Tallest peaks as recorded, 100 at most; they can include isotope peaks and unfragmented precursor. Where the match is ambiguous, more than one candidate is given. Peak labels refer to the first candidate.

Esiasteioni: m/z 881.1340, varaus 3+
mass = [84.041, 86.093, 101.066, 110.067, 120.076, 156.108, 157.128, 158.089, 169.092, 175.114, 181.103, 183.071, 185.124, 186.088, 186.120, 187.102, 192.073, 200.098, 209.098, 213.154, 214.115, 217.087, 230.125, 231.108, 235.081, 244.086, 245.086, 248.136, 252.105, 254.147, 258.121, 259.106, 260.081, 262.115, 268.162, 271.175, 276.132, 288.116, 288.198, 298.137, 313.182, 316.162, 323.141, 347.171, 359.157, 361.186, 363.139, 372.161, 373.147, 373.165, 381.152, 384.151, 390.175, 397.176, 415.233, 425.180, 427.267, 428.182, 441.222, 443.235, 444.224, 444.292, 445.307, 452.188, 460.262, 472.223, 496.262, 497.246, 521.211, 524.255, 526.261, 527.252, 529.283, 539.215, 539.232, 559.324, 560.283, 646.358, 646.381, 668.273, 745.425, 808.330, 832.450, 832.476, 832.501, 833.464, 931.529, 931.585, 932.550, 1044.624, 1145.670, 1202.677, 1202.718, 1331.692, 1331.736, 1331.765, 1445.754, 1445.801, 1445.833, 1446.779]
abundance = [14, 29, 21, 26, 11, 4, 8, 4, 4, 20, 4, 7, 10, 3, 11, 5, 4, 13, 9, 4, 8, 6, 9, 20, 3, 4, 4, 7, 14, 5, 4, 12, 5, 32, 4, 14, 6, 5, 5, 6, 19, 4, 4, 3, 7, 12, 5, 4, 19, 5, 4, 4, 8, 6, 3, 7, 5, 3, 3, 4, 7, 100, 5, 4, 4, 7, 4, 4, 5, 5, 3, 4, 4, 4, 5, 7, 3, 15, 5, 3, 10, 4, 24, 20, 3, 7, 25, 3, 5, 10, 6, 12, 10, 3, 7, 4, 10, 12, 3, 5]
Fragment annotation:
y2+ +IR: 288.20
y4+ +GV: 444.29
y5+ +D: 559.32
y6+ +S: 646.36
y7+ +V: 745.43
y8+ +S: 832.45
y9+ +V: 931.53
y10+ +I: 1044.62
y11+ +T: 1145.67
y12+ +G: 1202.68
y13+ +E: 1331.74
y14+ +N: 1445.75
b3+ +IAQ: 313.18
b4+ +F: 460.26
y2-NH3+: 271.18
y4-NH3+: 427.27
b4-NH3+: 443.24
int. AQF: 347.17
int. VSDG: 359.16
int. HNE: 381.15
int. SEAH: 425.18
Candidate: IAQFNVVSEAHNEGTIVSVSDGVIR (prob. 99%)
Modifications: none
Explained intensity: 33%
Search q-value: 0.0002
From protein: ATP synthase subunit alpha (atpA, A6TG38)
Species: Klebsiella pneumoniae
Measured neutral mass: 2640.380 Da

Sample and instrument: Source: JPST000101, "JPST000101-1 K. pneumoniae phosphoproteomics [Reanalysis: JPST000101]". Sample origin: Klebsiella pneumoniae. Sample details: extract: phosphopeptide enrichment. Proteins were proteolysed with trypsin. The instrument in this experiment was TripleTOF 5600.